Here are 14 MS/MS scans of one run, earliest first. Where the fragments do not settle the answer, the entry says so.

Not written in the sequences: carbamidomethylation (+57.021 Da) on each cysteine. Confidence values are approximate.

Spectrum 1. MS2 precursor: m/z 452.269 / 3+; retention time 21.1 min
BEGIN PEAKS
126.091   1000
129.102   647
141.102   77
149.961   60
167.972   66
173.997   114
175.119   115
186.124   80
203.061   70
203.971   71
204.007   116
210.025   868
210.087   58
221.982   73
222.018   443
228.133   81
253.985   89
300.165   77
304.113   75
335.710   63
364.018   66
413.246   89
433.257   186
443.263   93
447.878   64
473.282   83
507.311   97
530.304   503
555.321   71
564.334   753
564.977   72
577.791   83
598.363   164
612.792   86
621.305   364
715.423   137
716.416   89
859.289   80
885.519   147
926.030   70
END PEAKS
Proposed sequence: no confident match

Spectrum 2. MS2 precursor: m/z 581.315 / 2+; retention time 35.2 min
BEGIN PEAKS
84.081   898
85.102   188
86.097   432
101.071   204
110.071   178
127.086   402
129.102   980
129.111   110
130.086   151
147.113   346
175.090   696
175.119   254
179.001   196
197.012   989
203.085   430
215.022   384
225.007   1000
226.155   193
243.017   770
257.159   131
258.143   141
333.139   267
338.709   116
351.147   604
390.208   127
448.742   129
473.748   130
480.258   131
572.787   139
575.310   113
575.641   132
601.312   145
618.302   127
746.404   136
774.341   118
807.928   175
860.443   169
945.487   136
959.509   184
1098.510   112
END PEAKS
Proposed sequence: unidentified

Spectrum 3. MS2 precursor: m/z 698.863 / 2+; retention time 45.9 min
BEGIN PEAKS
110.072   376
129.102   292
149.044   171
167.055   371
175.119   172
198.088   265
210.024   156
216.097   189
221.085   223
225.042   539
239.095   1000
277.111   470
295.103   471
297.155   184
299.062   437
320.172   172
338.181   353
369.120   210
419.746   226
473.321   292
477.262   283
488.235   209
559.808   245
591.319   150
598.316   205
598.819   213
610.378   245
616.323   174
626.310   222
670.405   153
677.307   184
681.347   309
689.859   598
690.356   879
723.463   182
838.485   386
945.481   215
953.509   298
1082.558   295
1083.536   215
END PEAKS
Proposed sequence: KEGENFK(+42.01)ALYR
Confidence: tentative
Explained peaks:
BEGIN PEAKS
110.072   376 <?>
129.102   292 <?>
149.044   171 <?>
167.055   371 <?>
175.119   172 <y(1)>
198.088   265 <?>
210.024   156 <?>
216.097   189 <?>
221.085   223 <?>
225.042   539 <?>
239.095   1000 <?>
277.111   470 <?>
295.103   471 <?>
297.155   184 <b(3)-18>
299.062   437 <?>
320.172   172 <y(2)-18>
338.181   353 <y(2)>
369.120   210 <?>
419.746   226 <?>
473.321   292 <?>
477.262   283 <y(7)(2+)>
488.235   209 <?>
559.808   245 <?>
591.319   150 <?>
598.316   205 <?>
598.819   213 <?>
610.378   245 <?>
616.323   174 <?>
626.310   222 <?>
670.405   153 <?>
677.307   184 <?>
681.347   309 <?>
689.859   598 <precursor-18(2+)>
690.356   879 <precursor-18(2+) 13C>
723.463   182 <?>
838.485   386 <?>
945.481   215 <?>
953.509   298 <y(7)>
1082.558   295 <y(8)>
1083.536   215 <?>
END PEAKS

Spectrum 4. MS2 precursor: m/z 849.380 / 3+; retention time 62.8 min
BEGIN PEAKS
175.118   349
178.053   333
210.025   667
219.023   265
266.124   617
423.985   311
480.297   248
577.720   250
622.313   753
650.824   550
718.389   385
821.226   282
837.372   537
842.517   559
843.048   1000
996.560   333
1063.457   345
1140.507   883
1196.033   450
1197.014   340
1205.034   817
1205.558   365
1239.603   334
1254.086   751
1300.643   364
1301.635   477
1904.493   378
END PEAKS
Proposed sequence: unassigned

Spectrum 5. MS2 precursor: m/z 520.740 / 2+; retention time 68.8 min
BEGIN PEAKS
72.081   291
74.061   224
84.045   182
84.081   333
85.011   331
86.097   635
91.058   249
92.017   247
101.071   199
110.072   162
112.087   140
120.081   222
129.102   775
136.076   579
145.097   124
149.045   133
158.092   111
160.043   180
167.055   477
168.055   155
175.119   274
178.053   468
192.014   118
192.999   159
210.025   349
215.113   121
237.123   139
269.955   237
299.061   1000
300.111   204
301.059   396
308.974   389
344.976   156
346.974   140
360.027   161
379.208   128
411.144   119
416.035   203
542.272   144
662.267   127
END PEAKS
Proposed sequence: unknown

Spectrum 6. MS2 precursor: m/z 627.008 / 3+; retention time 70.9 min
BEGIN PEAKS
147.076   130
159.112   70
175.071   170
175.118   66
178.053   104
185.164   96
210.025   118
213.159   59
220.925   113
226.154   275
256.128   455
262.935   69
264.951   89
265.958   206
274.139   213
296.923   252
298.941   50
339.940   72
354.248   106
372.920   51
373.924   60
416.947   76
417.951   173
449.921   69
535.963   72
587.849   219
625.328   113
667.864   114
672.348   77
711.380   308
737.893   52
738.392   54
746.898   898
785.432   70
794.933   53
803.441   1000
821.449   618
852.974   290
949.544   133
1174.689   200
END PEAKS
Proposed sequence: no peptide assigned

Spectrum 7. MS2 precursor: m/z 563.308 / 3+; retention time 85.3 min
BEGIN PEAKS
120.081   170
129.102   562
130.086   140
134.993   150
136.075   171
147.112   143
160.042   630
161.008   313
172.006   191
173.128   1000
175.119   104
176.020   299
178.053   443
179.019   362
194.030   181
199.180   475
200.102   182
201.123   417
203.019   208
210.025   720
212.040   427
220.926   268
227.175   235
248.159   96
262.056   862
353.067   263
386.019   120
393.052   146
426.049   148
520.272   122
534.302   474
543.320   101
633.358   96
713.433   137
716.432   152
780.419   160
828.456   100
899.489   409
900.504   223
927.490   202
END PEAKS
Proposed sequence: not identified

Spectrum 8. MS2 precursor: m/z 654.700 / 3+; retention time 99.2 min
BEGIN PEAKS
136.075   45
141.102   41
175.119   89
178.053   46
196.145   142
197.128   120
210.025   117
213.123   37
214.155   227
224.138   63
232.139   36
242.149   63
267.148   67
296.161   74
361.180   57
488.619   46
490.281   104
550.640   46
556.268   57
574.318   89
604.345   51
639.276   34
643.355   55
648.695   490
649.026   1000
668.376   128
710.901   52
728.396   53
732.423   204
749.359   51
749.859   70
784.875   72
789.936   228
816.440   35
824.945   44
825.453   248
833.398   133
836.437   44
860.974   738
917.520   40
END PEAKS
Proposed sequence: not identified

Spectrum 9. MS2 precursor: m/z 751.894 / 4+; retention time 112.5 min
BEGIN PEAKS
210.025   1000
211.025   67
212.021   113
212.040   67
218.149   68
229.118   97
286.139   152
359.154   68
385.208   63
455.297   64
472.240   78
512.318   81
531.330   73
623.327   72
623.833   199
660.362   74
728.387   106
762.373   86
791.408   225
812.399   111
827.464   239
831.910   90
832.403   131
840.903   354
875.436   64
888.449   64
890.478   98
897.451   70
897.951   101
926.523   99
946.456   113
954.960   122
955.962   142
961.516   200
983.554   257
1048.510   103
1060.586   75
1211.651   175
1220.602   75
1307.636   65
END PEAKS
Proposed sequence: no peptide assigned

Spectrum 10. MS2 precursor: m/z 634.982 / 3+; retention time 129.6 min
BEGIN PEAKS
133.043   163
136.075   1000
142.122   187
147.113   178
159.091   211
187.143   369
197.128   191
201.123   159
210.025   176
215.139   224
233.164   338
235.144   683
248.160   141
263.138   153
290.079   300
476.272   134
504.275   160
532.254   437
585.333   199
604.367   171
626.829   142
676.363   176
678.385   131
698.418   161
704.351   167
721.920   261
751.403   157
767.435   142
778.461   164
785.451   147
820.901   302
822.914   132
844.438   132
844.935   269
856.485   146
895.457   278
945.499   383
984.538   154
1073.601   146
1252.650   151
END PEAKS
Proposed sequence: unassigned

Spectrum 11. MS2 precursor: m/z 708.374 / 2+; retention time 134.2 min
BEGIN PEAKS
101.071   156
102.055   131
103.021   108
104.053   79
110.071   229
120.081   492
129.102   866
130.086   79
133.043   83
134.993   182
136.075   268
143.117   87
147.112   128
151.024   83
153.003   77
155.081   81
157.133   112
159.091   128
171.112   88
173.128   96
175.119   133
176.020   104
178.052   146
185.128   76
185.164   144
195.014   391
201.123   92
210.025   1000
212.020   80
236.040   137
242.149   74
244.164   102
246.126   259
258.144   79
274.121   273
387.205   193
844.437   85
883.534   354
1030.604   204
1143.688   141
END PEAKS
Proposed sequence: unknown

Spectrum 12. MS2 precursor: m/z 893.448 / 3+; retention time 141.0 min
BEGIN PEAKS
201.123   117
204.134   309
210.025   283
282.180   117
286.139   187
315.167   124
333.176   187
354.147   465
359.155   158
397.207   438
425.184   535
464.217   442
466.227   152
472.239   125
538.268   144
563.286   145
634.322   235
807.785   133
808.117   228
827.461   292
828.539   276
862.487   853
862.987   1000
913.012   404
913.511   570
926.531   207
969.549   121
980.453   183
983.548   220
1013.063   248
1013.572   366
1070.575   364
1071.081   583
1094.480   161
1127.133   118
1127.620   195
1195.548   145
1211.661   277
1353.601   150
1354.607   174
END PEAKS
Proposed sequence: not identified

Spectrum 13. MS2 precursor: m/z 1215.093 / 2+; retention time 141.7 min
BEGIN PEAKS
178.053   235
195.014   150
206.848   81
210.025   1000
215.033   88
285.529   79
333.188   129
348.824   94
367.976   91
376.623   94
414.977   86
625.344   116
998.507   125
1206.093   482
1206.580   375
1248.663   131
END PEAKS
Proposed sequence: no reliable match

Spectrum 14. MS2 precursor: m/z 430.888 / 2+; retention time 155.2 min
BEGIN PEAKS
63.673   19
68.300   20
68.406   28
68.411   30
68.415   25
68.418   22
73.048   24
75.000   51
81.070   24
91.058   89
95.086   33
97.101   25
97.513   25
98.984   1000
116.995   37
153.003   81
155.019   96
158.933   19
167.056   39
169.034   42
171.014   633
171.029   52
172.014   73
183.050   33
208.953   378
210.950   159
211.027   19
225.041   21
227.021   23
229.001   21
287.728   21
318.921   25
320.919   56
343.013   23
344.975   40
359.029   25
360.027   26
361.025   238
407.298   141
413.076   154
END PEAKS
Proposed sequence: unassigned

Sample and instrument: Species in the dataset: Homo sapiens and Mus musculus. Digestion protease: trypsin. Source instrument: Q Exactive.